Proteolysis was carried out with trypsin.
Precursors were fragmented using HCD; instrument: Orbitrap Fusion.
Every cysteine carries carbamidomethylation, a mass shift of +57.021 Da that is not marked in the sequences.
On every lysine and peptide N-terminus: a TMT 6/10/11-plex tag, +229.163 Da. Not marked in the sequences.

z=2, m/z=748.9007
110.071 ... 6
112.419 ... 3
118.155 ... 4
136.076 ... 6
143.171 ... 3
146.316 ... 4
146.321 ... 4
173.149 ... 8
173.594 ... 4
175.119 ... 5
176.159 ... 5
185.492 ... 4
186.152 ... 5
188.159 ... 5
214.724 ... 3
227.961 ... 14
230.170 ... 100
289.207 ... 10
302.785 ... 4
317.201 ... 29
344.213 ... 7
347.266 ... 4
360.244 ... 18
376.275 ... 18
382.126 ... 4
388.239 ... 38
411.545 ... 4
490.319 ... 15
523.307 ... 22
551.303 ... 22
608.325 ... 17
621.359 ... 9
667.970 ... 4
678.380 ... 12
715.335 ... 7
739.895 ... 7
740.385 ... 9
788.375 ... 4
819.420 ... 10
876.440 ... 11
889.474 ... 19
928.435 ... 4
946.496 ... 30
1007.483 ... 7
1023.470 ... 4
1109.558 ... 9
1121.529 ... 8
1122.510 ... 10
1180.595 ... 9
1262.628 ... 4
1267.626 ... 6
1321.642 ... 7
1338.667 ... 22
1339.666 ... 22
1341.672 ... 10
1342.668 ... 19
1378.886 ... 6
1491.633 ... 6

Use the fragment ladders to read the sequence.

The 2+ precursor ion, m/z 748.9007, has neutral mass 1495.787 Da.

Series: y; read from: C-terminus; start: water plus a proton (19.018):
y1 376.275: +357.257 = K(+229.16)
y2 490.319: +114.044 = N
y3 621.359: +131.040 = M
y4 678.380: +57.021 = G
y6 889.474: +211.094 = a gap that could be N + P
y7 946.496: +57.022 = G
y8 1109.558: +163.062 = Y
y9 1180.595: +71.037 = A
The gap from the last y ion to the whole peptide (MH+) is 316.20, which corresponds to S with the terminal +229.16

b ions read from the N-terminal end; the starting point is a proton (1.007):
b1 317.201: +316.194 = S with the terminal +229.16
b2 388.239: +71.038 = A
b3 551.303: +163.064 = Y
b4 608.325: +57.022 = G
b6 819.420: +211.095 = a gap that could be N + P
b7 876.440: +57.020 = G
b8 1007.483: +131.043 = M
b9 1121.529: +114.046 = N
Mass difference, last b ion to MH+ minus H2O: 357.25 = K(+229.16)

These singly charged ions give only part of the sequence: SAYG<gap 211.095>GMNK.

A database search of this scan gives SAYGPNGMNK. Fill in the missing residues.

211.095 = PN (calculated 211.096)
Total: 1495.786 Da calculated, 1495.787 Da from the precursor.

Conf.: 99%
Assignments: imm(Y) (136.076), cleaved tag (230.170), a1 (289.207), b1 (317.201), a2 (360.244), y1 (376.275), b2 (388.239), y2 (490.319), a3 (523.307), b3 (551.303), b4 (608.325), y3 (621.359), y4 (678.380), precursor-H2O 2+ (739.895), precursor-NH3 2+ (740.385), b6 (819.420), b7 (876.440), y6 (889.474), y7 (946.496), b8 (1007.483), y8 (1109.558), b9 (1121.529), y9 (1180.595)